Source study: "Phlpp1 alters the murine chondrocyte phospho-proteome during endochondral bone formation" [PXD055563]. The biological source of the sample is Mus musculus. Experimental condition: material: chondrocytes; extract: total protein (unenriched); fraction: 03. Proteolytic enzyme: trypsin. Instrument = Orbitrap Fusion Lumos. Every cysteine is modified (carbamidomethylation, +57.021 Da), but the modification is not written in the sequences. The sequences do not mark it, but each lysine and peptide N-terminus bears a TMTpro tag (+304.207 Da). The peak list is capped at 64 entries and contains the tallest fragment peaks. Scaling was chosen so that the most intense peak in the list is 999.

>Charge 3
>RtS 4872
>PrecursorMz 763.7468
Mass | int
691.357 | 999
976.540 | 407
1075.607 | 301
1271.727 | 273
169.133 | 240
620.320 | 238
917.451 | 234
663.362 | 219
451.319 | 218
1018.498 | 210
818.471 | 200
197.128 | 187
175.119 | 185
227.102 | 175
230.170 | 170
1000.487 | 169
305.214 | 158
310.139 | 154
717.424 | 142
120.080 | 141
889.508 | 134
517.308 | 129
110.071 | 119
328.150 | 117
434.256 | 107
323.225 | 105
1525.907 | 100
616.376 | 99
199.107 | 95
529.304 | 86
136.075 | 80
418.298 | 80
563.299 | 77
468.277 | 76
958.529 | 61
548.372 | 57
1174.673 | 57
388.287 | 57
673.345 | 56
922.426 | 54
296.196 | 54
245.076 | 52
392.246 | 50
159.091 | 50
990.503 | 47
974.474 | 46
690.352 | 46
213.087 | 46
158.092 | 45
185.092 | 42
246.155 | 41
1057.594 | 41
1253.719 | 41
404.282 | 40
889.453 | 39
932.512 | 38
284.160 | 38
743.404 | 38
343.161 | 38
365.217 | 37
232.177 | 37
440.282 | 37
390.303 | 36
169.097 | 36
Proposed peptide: EEGAPETPVVSATTVGTLAR 99%
Chemical formula: C92[13C]7H166N24[15N]2O35 | Calculated monoisotopic mass: 2288.2184 Da | Intensity explained: 75% | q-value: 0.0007 | Observed mass: 2288.219 Da | Stretches of unproven order: P5-E6, G16-L18
Matched peaks: 158.09 -> y1-NH3, 169.10 -> internal AP, 169.13 -> internal PV-CO, 175.12 -> y1, 197.13 -> internal PV, 199.11 -> internal TP, 227.10 -> internal PE, 246.16 -> y2, 296.20 -> internal PVV, 305.21 -> whole tag, 310.14 -> internal PET-H2O, 328.15 -> internal PET, 434.26 -> b1, 517.31 -> y5, 529.30 -> y11-H2O++, 563.30 -> b2, 616.38 -> y6, 620.32 -> b3, 663.36 -> a4, 673.35 -> b4-H2O, 691.36 -> b4, 717.42 -> y7, 818.47 -> y8, 889.45 -> a6, 889.51 -> y9, 917.45 -> b6, 958.53 -> y10-H2O, 976.54 -> y10, 990.50 -> a7, 1000.49 -> b7-H2O, 1018.50 -> b7, 1057.59 -> y11-H2O, 1075.61 -> y11, 1174.67 -> y12, 1253.72 -> y13-H2O, 1271.73 -> y13